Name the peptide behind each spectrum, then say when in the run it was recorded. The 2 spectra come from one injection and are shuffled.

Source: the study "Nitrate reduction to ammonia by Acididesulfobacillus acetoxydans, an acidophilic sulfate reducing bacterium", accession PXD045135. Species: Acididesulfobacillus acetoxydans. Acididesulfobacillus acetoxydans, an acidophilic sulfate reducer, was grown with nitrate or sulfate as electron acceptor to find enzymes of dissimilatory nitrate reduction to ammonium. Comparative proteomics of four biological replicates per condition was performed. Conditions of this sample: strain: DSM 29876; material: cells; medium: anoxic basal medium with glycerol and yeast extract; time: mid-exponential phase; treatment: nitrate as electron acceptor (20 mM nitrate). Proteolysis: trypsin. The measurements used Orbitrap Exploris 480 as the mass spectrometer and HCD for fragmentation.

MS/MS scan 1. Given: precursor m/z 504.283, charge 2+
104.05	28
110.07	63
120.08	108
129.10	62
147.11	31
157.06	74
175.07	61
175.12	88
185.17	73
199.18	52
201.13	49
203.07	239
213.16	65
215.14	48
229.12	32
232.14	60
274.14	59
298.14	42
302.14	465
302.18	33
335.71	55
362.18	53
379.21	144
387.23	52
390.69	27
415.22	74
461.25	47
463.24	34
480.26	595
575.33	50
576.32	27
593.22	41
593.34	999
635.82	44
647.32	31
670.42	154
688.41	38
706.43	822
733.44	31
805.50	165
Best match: SDVLLTFGR
Certainty: 0.99
Fragment annotation: y1 175.12 | y2 232.14 | y3 379.21 | y4 480.26 | y5 593.34 | y6 706.43 | y7 805.50 | b2 203.07 | b3 302.14 | b4 415.22 | y3-NH3 362.18 | y4-NH3 463.24 | y5-H2O 575.33 | y5-NH3 576.32 | y6-H2O 688.41 | a2 175.07 | a3 274.14 | a4 387.23 | int. VL-CO 185.17 | int. VL 213.16 | int. LT 215.14 | Imm-F 120.08
Recorded at 28.4 min

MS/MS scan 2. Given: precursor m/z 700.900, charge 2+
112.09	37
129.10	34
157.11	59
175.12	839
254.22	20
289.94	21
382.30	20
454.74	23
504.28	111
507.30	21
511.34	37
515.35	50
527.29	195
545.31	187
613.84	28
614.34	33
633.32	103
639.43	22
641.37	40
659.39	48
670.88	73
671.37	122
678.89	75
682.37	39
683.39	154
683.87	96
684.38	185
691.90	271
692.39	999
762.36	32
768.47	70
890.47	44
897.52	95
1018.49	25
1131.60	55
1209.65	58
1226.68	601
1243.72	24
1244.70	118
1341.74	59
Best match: RLLQKEETLDR
Certainty: 0.99
Fragment annotation: y1 175.12 | y4 504.28 | y5 633.32 | y6 762.36 | y7 890.47 | y9 1131.60 | y10 1244.70 | b4 511.34 | b5 639.43 | b6 768.47 | b7 897.52 | b10 1226.68 | b10++ 613.84 | y1-H2O 157.11 | b10-NH3 1209.65 | precursor-H2O++ 691.90 | precursor-NH3++ 692.39 | Imm-R-NH3 112.09 | b10++ iso1 614.34
Recorded at 9.8 min